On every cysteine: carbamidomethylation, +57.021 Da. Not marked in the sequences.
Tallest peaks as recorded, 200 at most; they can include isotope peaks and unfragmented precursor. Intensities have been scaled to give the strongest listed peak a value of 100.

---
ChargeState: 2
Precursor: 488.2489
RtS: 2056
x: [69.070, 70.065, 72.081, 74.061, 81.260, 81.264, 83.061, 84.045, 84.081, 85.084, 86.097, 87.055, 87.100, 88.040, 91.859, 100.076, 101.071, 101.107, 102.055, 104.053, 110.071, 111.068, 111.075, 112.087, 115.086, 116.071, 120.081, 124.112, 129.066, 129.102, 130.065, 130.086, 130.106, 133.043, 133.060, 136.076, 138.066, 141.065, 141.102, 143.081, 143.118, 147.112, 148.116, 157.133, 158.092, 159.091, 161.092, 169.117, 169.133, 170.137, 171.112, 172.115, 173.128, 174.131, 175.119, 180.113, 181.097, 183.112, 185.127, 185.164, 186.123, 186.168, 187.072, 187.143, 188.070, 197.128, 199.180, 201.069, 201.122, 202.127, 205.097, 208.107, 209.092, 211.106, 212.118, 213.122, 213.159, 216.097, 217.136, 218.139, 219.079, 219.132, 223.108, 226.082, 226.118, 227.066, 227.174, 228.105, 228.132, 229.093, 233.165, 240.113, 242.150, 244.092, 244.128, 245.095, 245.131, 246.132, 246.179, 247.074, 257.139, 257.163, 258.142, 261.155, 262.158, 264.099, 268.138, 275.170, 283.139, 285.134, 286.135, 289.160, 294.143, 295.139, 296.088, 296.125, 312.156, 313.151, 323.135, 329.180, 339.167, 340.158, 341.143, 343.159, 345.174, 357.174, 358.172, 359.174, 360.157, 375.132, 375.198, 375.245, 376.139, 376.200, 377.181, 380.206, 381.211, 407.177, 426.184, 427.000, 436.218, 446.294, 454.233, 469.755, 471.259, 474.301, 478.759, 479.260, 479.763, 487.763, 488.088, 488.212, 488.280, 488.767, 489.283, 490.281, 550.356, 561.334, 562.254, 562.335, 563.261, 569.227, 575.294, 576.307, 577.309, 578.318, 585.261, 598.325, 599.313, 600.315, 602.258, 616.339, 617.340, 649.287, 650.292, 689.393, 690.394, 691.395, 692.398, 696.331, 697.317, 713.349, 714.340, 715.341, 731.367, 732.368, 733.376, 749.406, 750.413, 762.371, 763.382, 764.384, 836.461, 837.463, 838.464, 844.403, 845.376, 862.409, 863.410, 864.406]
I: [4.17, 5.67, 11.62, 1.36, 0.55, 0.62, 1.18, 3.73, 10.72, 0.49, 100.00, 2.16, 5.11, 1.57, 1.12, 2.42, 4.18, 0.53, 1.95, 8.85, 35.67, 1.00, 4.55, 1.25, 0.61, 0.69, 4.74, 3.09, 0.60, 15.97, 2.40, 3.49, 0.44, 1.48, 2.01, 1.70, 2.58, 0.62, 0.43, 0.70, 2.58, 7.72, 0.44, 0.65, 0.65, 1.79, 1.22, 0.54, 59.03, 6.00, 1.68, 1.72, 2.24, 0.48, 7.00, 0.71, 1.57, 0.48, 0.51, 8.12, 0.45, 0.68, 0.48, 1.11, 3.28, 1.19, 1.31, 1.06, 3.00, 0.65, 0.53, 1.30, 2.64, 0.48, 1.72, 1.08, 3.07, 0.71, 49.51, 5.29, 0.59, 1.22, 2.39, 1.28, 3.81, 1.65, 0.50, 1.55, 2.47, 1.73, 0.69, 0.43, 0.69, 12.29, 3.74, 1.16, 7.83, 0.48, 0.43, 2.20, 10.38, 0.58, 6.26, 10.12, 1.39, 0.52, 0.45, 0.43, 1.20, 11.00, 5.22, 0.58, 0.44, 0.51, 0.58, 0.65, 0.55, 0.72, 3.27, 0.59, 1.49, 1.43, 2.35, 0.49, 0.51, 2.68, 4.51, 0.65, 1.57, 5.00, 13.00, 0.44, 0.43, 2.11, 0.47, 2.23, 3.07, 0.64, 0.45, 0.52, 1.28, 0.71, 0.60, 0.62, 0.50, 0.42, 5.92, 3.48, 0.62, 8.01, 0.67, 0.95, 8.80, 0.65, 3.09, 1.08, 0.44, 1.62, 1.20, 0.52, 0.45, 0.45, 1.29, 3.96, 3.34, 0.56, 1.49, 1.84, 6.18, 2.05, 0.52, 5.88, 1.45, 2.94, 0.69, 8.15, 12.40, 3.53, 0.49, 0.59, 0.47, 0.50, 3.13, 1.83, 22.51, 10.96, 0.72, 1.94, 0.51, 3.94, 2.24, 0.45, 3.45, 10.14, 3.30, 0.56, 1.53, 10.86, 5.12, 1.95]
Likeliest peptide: IMDQLNNK - confident
Modified residues: none | Elemental formula: C40H70N12O14S | Theoretical neutral mass: 974.4855 Da | Matched intensity: 48% | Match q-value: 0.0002 | Protein's organism: Saccharomyces cerevisiae | Measured neutral mass: 974.483 Da
Peak identities: 84.045 -> imm Q-NH3 | 84.081 -> imm K-NH3 | 85.084 -> imm K-NH3+i | 86.097 -> imm L/I | 87.055 -> imm N | 87.100 -> imm L/I+i | 88.040 -> imm D | 101.071 -> imm Q | 101.107 -> imm K | 104.053 -> imm M | 129.102 -> y1-H2O | 130.086 -> y1-NH3 | 130.106 -> y1-H2O+i | 147.112 -> y1 | 148.116 -> y1+i | 216.097 -> int(DQ-CO) | 217.136 -> a2 | 218.139 -> a2+i | 219.079 -> int(MD-CO) | 228.132 -> int(LN) | 229.093 -> int(NN) | 242.150 -> int(QL) | 244.092 -> int(DQ) | 244.128 -> y2-NH3 | 245.095 -> int(DQ)+i | 245.131 -> b2 | 246.132 -> b2+i | 247.074 -> int(MD) | 261.155 -> y2 | 262.158 -> y2+i | 357.174 -> int(DQL) | 358.172 -> y3-NH3 | 359.174 -> y3-NH3+i | 360.157 -> b3 | 375.132 -> int(MDQ) | 375.198 -> y3 | 376.139 -> int(MDQ)+i | 376.200 -> y3+i | 471.259 -> y4-NH3 | 488.212 -> int(MDQL) | 599.313 -> y5-NH3 | 600.315 -> y5-NH3+i | 616.339 -> y5 | 617.340 -> y5+i | 713.349 -> y6-H2O | 714.340 -> y6-NH3 | 715.341 -> y6-NH3+i | 731.367 -> y6 | 732.368 -> y6+i | 733.376 -> y6+2i | 844.403 -> y7-H2O | 845.376 -> y7-NH3 | 862.409 -> y7 | 863.410 -> y7+i | 864.406 -> y7+2i

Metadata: The sample comes from Saccharomyces cerevisiae. The sample: strain: S288c (ATCC 204508); material: tryptic digest of whole cells with spiked-in protein digests; spike-in mixture: sample 1. Digestion was done with trypsin. Recorded with HCD fragmentation (instrument: Q Exactive).